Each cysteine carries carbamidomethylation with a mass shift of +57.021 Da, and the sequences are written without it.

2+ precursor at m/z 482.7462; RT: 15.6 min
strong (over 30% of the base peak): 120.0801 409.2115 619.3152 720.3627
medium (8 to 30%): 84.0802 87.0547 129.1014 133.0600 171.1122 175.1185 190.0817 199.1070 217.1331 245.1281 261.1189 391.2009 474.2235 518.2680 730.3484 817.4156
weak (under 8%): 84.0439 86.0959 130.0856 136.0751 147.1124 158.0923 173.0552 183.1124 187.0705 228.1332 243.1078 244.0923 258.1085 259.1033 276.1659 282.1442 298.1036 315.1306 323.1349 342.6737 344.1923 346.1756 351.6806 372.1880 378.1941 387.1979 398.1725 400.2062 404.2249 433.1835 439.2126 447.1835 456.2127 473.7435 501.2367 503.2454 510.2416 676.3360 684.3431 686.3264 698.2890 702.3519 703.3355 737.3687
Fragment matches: 175.1185: y1; 276.1659: y2; 404.2249: y3; 518.2680: y4; 619.3152: y5; 720.3627: y6; 817.4156: y7; 409.2115: y7^2; 245.1281: b2; 346.1756: b3; 158.0923: y1-17; 387.1979: y3-17; 501.2367: y4-17; 702.3519: y6-18; 703.3355: y6-17; 351.6806: y6-18^2; 400.2062: y7-18^2; 217.1331: a2; 473.7435: p-18^2; 171.1122: int. PT-28; 199.1070: int. PT; 243.1078: int. NQ; 84.0439: Imm-Q-17; 87.0547: Imm-N; 120.0801: Imm-F
ID: FPTTNQTR, probability 99%
Modifications: none; Elemental formula: C41H65N13O14; Calculated mass: 963.4774 Da; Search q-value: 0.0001; From protein: Cytochrome c oxidase subunit 6b-1 (KIW84_022221, A0A9D4YBY6); Location: 127-134; Taxon: Pisum sativum; Neutral mass: 963.478 Da; Order not fixed by the main ion series: none

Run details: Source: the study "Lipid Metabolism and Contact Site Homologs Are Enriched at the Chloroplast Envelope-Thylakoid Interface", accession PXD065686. Sampled organism(s): Lathyrus oleraceus. Conditions of this sample: material: chloroplast membrane fraction; extract: sucrose gradient membrane fraction, in-gel tryptic digest. The protein sample was treated with trypsin for digestion. Instrument used: Orbitrap Eclipse.